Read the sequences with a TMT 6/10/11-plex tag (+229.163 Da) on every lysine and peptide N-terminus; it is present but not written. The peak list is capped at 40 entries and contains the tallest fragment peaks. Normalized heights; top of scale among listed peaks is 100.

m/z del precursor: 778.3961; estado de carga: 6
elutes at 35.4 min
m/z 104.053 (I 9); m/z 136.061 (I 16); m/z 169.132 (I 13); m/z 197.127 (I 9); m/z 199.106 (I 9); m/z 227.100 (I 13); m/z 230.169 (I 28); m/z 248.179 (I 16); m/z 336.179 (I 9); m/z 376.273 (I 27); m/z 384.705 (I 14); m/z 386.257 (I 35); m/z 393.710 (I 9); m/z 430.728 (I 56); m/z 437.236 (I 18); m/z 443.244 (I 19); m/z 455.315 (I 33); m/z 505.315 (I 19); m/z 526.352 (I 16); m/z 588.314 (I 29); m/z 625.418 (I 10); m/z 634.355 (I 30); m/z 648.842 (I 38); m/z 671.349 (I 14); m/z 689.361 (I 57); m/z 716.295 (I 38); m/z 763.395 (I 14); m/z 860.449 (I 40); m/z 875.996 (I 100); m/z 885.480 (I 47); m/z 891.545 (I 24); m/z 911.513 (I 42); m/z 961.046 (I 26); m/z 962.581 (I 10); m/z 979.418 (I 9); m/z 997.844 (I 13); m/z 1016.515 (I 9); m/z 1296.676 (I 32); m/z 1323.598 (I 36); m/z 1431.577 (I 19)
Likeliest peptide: ETQTPVMAQPKEDEEEDDDVVAPKPPIEPEEEK [fairly high, 90%]
Molecular formula: C191[13C]16H330N42[15N]4O72S; Precursor error: -8.2 ppm; Intensity explained: 79%; Bonds covered: 14 of 32; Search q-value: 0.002; Observed mass: 4664.333 Da; Residues whose order the peaks leave open: E1-Q3, P5-V6, A8-D19, P23-K24, P25-E28
Peak labels:
- y1, 376.27
- y2, 505.32
- y3, 634.36
- y4, 763.40
- y5, 860.45
- y5++, 430.73
- y9, 1296.68
- y9++, 648.84
- y11++, 876.00
- y12++, 911.51
- y13++, 961.05
- b3, 588.31
- b4, 689.36
- b6, 885.48
- b7, 1016.52
- b19++, 1323.60
- b4-H2O, 671.35
- int(PV-CO), 169.13
- int(PV), 197.13
- int(TP), 199.11
- int(EP), 227.10
- int(PPIE), 437.24
- int(PK), 455.32
- int(APK), 526.35
- int(VAPK), 625.42
- int(PKPPIE), 891.55
- immonium M, 104.05
- cleaved tag, 230.17

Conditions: The origin of the sample is Homo sapiens. The study compares two structurally related multi-kinase inhibitors, foretinib and cabozantinib, in lung cancer cells to explain their different anticancer activity. This dataset holds IMAC phosphoproteomics of H1155 cells treated with either drug or DMSO in duplicate, with all six samples combined in one TMT 6-plex pool and split into fractions. Recorded for this sample: strain: NCI-H1155; material: cells; health: lung cancer cell line; dose: 1 µM; time: 3 h; extract: IMAC phosphopeptide enrichment; tmt channels: DMSO vehicle, foretinib, cabozantinib (duplicates each). Digestion enzyme: trypsin. MS/MS acquired on Q Exactive.